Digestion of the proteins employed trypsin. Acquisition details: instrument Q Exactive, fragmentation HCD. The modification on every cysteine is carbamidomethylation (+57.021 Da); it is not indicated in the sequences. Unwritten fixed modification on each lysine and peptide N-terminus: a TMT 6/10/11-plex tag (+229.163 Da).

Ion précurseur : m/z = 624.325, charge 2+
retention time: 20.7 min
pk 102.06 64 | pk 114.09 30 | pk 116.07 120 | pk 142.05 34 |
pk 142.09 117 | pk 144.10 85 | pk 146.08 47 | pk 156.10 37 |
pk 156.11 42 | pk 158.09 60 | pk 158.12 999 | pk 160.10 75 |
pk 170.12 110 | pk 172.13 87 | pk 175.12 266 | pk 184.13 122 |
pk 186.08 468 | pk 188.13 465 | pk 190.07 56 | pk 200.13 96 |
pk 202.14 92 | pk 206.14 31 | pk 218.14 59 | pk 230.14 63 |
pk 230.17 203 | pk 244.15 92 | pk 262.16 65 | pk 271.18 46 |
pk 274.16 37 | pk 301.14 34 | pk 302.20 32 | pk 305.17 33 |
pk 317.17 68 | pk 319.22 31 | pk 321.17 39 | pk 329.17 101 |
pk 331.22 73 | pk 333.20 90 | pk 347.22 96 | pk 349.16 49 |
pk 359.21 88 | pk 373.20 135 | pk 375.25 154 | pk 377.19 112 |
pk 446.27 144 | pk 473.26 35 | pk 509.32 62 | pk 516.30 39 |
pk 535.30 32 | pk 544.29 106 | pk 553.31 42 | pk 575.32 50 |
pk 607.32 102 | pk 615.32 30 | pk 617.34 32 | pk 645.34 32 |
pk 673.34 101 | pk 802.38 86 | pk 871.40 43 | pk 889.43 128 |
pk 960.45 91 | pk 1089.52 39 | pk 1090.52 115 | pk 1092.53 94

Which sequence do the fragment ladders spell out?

Precursor: m/z 624.325; charge: 2+; neutral mass: 1246.635 Da.

The y series goes from the C-terminus, and its starting value is water plus a proton (19.018):
y1 175.12: +156.10 = R
y(n) 446.27: +271.15 = an unassigned stretch
y(n) 575.32: +129.05 = E
Difference between MH+ and the last y ion: 672.32 = an unassigned stretch

Reading from the N-terminal end, the b series starts at a proton (1.007):
b1 359.21: +358.20 = E with the terminal +229.16
b(n) 473.26: +114.05 = maybe N, or G + G
b(n) 544.29: +71.03 = A
b(n) 673.34: +129.05 = E
b(n) 802.38: +129.04 = E
b(n) 960.45: +158.07 = possibly A + S, or G + T
Spacing between the final b ion and MH+ minus water: 269.18 = possibly L/I + R

Joining the ladders at b 960.45 and y 175.12: 113.08 = L/I

The steps fix E<114.05>AEE<158.07>LR, where a mass stands for residues that they leave open. I and L are not distinguished.

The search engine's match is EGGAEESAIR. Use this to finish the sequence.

114.05 Da is GG, whose residues add up to 114.043.
158.07 Da is SA, whose residues add up to 158.069.
Its calculated mass is 1246.636 Da, and the precursor gives 1246.635.

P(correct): 99%
Peak identities: 175.12 [y1], 230.17 [whole tag], 446.27 [y4], 544.29 [b4], 673.34 [b5], 960.45 [b8], 359.21 [b1], 802.38 [b6], 331.22 [a1], 102.06 [Imm-E], 158.09 [y1-NH3], 575.32 [y5], 271.18 [y2-NH3], 871.40 [b7-H2O], 516.30 [a4], 473.26 [b3], 645.34 [a5], 615.32 [p-H2O²⁺]